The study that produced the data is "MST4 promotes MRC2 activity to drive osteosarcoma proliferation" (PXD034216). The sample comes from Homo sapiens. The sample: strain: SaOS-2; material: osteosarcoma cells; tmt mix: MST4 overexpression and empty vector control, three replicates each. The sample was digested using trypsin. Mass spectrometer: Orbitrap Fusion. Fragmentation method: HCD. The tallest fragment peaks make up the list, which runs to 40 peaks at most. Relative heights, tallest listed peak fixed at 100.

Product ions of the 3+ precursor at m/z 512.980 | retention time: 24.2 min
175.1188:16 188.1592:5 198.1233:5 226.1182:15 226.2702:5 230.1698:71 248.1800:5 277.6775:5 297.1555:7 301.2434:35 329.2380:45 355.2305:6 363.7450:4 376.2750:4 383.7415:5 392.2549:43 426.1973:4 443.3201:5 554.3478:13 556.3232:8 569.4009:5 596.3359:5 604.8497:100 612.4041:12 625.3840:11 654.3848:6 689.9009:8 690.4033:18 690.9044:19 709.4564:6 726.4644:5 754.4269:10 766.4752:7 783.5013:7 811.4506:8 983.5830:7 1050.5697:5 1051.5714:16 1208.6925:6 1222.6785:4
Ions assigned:
m/z 175.1188: y1
m/z 198.1233: PQ-CO internal
m/z 226.1182: PQ internal
m/z 230.1698: cleaved tag
m/z 297.1555: PQA internal
m/z 301.2434: a1
m/z 329.2380: b1
m/z 355.2305: y4-NH3++
m/z 363.7450: y4++
m/z 383.7415: y5-NH3++
m/z 392.2549: y5++
m/z 426.1973: PQAE internal
m/z 554.3478: b3
m/z 556.3232: y8++
m/z 596.3359: y9-NH3++
m/z 604.8497: y9++
m/z 612.4041: y3-NH3
m/z 625.3840: b4
m/z 709.4564: y4-NH3
m/z 754.4269: b5
m/z 766.4752: y5-NH3
m/z 783.5013: y5
m/z 811.4506: b6
m/z 983.5830: y7
m/z 1208.6925: y9
Best hit: [TMT6plex]-VPQAEGPPK[TMT6plex]R
Estimated confidence: 99%
Competing matches: -
Formula: C63[13C]8H119N17[15N]2O18 | Theoretical neutral mass: 1535.9190 Da | Bonds covered: 7 of 9 | From protein: Protein scribble homolog (SCRIB, Q14160) | Protein positions: 1367-1376 | Organism: Homo sapiens | Residues the ladder does not order: P7-K9